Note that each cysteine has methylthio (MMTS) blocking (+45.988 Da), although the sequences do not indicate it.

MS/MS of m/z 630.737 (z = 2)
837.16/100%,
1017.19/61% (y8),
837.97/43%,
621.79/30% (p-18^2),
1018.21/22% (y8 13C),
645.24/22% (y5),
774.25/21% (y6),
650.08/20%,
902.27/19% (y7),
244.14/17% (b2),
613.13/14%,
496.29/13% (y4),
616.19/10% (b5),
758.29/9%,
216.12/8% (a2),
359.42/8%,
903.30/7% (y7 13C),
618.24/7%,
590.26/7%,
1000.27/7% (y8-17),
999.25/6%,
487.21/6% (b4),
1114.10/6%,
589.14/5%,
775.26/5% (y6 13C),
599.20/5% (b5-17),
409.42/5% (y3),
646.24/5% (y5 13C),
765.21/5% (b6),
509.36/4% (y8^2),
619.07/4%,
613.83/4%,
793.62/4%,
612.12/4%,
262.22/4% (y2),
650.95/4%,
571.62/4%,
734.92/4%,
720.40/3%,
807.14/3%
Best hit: GWDQECSFDK, probability 99%
Formula: C53H73N13O19S2 | Calculated monoisotopic mass: 1259.4587 Da | Bond coverage: 7 of 9 | Taxon: Bemisia tabaci

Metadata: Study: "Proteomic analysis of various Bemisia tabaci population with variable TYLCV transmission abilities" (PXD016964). Sample: Bemisia tabaci. Enzymatic digestion was performed using trypsin. The instrument in this experiment was LTQ Orbitrap Velos. Low-resolution MS/MS; allow 0.5 m/z on fragment masses.